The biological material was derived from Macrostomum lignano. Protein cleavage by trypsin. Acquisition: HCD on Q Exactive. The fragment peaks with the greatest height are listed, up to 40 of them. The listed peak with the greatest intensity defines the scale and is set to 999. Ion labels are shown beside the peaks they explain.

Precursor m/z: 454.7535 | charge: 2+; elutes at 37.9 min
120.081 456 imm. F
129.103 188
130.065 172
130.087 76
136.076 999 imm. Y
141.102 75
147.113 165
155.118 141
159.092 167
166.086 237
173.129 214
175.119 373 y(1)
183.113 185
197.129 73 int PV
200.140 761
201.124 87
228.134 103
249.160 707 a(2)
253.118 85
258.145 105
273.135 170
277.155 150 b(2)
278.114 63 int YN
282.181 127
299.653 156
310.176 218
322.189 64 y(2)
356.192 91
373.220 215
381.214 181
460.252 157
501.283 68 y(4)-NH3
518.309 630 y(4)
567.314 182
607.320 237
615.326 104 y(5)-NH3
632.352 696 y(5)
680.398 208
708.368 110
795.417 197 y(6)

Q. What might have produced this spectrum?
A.
1. LYNPVFR: 99%

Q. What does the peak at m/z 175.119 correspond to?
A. The ion observed at m/z 175.119 is y(1). It represents the last residue (R), charge 1+.

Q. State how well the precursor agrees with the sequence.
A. Theoretical m/z = 454.7531, thus error = +0.9 ppm.

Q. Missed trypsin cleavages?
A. There are none.

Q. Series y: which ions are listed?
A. y1, y2, y4, y5 and y6.